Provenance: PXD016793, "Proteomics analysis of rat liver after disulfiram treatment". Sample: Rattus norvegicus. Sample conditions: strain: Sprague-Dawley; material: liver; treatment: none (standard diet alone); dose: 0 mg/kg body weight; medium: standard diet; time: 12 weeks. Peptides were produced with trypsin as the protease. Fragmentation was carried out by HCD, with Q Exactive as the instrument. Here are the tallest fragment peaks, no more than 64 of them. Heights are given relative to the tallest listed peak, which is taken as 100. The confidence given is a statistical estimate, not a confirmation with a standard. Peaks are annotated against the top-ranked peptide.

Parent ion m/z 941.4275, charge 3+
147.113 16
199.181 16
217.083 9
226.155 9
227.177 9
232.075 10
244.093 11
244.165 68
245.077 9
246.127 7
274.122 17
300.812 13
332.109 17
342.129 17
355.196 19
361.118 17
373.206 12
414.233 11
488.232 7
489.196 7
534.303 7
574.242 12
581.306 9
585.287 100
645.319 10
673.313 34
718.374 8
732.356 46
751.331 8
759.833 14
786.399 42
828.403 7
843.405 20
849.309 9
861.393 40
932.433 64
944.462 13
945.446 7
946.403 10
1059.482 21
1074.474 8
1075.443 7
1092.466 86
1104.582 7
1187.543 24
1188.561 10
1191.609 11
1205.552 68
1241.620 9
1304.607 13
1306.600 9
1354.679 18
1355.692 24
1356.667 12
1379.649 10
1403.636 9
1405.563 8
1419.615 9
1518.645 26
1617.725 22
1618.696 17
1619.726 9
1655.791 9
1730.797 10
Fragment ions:
147.113 y1 +K
244.165 y2 +P
373.206 y3 +E
488.232 y4 +D
585.287 y5 +P
732.356 y6 +F
861.393 y7 +E
932.433 y8 +A
1092.466 y9 +C(+57.02)
1205.552 y10 +L
1304.607 y11 +V
274.122 b2 +LC(+57.02)
574.242 b4 +YH
673.313 b5 +V
786.399 b6 +L
843.405 b7 +G
944.462 b8 +T
1059.482 b9 +D
1187.543 b10 +Q
1403.636 b12 +SE
1518.645 b13 +D
759.833 b13++
1617.725 b14 +V
1730.797 b15 +L
226.155 y2-H2O
355.196 y3-H2O
1074.474 y9-H2O
1075.443 y9-NH3
1618.696 y14-NH3
246.127 a2
645.319 a5
217.083 int. TD
232.075 int. C(+57.02)A
244.093 int. DQ
245.077 int. ED
332.109 int. SED
342.129 int. PDE
361.118 int. C(+57.02)AE
489.196 int. EFPD
Rank 1: LC(+57.02)YHVLGTDQSEDVLC(+57.02)AEFPDEPK - 99%
Modified residues: carbamidomethylation on C2 and carbamidomethylation on C16
Calculated monoisotopic mass: 2821.2575 Da
Explained intensity: 79%
Bond coverage: 20 of 23
From protein: Prolyl endopeptidase (Prep, O70196)
Species: Rattus norvegicus
Order not shown by the fragments: L1-C2, Y3-H4, S11-E12